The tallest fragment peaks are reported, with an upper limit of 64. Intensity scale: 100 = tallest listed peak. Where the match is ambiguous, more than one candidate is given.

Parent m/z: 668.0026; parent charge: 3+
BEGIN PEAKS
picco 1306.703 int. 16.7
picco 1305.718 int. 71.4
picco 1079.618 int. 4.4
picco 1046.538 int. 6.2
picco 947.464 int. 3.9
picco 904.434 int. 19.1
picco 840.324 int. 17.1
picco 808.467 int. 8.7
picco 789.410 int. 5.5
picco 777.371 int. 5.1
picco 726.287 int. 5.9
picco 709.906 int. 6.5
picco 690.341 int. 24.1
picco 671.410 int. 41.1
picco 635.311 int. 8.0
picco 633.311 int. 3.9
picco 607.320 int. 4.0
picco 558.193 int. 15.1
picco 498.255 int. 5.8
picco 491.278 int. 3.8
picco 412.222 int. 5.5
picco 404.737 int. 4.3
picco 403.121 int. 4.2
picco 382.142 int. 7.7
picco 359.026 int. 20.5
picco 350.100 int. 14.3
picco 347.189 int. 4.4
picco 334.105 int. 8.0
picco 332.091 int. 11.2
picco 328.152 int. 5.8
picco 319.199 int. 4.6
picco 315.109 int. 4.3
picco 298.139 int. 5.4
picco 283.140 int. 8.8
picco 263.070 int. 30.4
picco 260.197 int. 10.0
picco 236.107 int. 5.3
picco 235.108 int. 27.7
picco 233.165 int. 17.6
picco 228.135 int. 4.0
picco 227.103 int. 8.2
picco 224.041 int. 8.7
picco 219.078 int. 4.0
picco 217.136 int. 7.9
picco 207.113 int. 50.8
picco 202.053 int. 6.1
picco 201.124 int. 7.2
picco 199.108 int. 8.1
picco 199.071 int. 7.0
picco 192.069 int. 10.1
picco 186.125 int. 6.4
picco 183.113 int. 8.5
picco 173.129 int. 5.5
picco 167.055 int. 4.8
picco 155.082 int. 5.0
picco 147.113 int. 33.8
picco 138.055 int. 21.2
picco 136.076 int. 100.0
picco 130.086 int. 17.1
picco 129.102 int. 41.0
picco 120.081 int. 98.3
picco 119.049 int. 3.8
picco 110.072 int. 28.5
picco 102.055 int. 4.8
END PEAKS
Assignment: YAM[+15.9949]DSLPETGIHPSQVLK 0.99
Intensity explained: 61%
Source protein: Phosphoserine phosphatase RsbU (rsbU, P40399)
Organism: Bacillus subtilis
Neutral mass: 2000.986 Da
Order not fixed by the main ion series: Y1-A2, D4-S5, P7-E8, T9-I11, P13-V16
Interpreted peaks: y1 +K = 147.113, y2 +L = 260.197, y6 = 671.410, y7 +H = 808.467, y7++ = 404.737, y10 +TGI = 1079.618, y12 +PE = 1305.718, y13++ +L = 709.906, b2 +YA = 235.108, b3 +M[+15.9949] = 382.142, y1-H2O = 129.102, y1-NH3 = 130.086, a2 = 207.113, int. SL-CO = 173.129, int. SL-H2O = 183.113, int. PE-CO = 199.108, int. SL = 201.124, int. AM[+15.9949] = 219.078, int. PE = 227.103, int. QV = 228.135, int. M[+15.9949]D = 263.070, int. PET = 328.152, int. M[+15.9949]DS-H2O = 332.091, int. AM[+15.9949]D = 334.105, int. M[+15.9949]DS = 350.100, int. PSQV = 412.222, int. PETGI = 498.255, int. PETGIH = 635.311, immonium E = 102.055, immonium H = 110.072, immonium Y = 136.076

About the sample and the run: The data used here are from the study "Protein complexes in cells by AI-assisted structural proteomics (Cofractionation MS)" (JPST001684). The sample under study is from Bacillus subtilis subsp. subtilis str. 168. Sample details: strain: 168. The protease used was trypsin. Instrument of acquisition: Q Exactive.